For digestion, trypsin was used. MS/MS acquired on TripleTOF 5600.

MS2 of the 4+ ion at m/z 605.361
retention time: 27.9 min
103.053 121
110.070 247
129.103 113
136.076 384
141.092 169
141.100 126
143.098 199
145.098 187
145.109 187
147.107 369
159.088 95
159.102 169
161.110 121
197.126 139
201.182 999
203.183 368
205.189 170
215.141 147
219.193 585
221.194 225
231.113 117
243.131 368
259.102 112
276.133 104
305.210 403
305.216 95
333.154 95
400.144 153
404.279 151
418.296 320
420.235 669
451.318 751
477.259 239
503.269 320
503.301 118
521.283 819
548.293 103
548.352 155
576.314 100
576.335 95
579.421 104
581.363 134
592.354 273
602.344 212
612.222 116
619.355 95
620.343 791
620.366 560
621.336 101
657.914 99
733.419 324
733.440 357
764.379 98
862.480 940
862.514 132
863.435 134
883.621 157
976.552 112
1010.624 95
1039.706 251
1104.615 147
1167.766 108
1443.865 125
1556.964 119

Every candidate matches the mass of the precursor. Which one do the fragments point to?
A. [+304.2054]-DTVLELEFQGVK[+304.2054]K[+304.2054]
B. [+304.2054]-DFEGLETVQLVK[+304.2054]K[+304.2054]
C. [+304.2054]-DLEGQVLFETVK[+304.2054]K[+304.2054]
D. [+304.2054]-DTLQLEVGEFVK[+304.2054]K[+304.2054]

Best fit: A

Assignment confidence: secure
Assignments:
- 862.48: b5
- 521.28: b2
- 451.32: y1
- 420.24: b1
- 620.37: b3
- 305.21: whole tag
- 733.44: b4
- 503.27: b2-H2O
- 592.35: a3
- 1039.71: y4
- 602.34: b3-H2O
- 883.62: y2
- 1104.62: b7
- 1443.87: y7
- 1556.96: y8
- 1167.77: y5
- 657.91: y6^2
- 333.15: FQG internal